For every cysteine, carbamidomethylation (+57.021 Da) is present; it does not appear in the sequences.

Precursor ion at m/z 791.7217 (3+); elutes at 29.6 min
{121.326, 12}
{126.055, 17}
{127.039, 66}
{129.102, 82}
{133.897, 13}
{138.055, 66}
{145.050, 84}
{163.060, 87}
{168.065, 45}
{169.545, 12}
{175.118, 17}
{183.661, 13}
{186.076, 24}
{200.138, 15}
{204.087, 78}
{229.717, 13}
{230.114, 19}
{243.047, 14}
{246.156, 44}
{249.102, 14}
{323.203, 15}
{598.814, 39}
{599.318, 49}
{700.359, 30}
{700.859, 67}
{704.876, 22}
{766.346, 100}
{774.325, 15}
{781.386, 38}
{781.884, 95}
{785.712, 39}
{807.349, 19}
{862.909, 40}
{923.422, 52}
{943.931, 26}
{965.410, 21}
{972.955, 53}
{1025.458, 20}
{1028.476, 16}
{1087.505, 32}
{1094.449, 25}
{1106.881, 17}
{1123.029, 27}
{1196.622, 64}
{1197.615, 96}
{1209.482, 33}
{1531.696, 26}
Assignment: KATQVGEKPPKDESASEESEAR
Est. probability: 0.99
Other contenders: none in contention
Formula: C97H161N29O40
Error: -1.0 ppm
Cleavages seen: 11 of 21
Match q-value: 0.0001
Species: Mus musculus
Order taken from the database: T3-Q4, G6-K8, P9-K11, S14-A15, S16-E20
Peak annotations:
y1: 175.118
b2: 200.138
y2: 246.156
b13 2+: 704.876
y14 2+: 766.346
prec-H2O 3+: 785.712
y7: 807.349
y17 2+: 923.422
y9: 965.410
y18 2+: 972.955
y19-NH3 2+: 1028.476
y20 2+: 1087.505
y10: 1094.449
y21 2+: 1123.029
y11: 1209.482
y14: 1531.696

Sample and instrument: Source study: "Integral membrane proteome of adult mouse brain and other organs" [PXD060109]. Species: Mus musculus. Conditions of this sample: genotype: wild type; material: spleen; extract: integral membrane fraction (carbonate-extracted); time: adult. Proteins were subjected to digestion with trypsin.